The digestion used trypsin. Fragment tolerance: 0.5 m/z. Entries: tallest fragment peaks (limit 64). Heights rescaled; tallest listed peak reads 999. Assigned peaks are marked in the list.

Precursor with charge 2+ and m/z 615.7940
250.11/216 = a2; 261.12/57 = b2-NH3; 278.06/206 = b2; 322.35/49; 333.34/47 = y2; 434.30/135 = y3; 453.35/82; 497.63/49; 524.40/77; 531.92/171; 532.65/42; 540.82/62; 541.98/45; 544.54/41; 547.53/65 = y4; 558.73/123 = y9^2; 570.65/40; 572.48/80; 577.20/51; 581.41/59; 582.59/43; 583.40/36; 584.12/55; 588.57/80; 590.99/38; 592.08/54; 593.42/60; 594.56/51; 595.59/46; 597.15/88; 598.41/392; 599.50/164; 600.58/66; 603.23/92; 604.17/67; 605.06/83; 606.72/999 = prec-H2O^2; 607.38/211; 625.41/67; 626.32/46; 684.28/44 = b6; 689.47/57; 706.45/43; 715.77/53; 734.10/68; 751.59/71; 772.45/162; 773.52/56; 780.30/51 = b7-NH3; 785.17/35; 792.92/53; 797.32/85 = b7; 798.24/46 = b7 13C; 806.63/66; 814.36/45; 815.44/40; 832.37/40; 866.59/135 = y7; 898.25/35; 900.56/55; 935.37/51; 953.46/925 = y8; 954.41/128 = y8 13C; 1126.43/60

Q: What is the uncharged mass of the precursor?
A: 1229.573 Da, calculated as (m/z − 1.00728) × 2.

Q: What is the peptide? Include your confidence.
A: NYSDGFLTWK
Confidence: 0.99

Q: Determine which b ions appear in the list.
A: b2, b6 and b7.

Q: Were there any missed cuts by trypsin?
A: The peptide contains none.

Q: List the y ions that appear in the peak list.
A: y2, y3, y4, y7, y8 and y9.

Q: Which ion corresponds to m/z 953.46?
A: The annotation at m/z 953.46 is y8, which stands for the last 8 residues (SDGFLTWK), charge 1+.